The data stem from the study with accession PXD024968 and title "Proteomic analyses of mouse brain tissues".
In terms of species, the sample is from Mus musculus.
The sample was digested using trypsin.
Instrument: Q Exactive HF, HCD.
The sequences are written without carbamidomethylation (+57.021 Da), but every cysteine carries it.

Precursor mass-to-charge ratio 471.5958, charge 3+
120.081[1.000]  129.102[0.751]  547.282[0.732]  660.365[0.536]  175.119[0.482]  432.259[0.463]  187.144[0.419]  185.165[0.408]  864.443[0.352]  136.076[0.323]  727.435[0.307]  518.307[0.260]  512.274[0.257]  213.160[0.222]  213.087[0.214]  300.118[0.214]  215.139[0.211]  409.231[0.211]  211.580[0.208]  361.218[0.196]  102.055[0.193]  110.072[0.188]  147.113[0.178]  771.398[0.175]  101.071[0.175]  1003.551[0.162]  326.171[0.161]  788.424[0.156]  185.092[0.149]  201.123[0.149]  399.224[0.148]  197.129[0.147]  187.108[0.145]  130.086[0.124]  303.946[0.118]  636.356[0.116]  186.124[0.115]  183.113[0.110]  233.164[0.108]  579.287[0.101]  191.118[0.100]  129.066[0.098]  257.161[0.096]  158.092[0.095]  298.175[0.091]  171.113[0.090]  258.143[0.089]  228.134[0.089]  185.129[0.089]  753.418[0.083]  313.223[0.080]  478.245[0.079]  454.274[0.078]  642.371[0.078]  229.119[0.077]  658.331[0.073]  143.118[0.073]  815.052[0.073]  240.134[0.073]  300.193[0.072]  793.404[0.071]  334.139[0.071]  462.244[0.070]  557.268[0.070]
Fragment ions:
175.119  y1 +R
361.218  y3 +SV
432.259  y4 +A
547.282  y5 +D
660.365  y6 +L
788.424  y7 +Q
213.160  b2 +IV
300.193  b3 +S
512.274  b5 +PD
753.418  b7 +LQ
158.092  y1-NH3
257.161  y2-NH3
771.398  y7-NH3
185.165  a2
240.134  ASV-H2O internal
258.143  ASV internal
300.118  SPD internal
326.171  PDL internal
101.071  imm(Q)
Likeliest peptide: IVSPDLQLDASVR
Certainty: 99%
Precursor error: -1.1 ppm | Intensity explained: 37% | Cleavages seen: 9 of 12 | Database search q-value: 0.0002 | Neutral mass: 1411.766 Da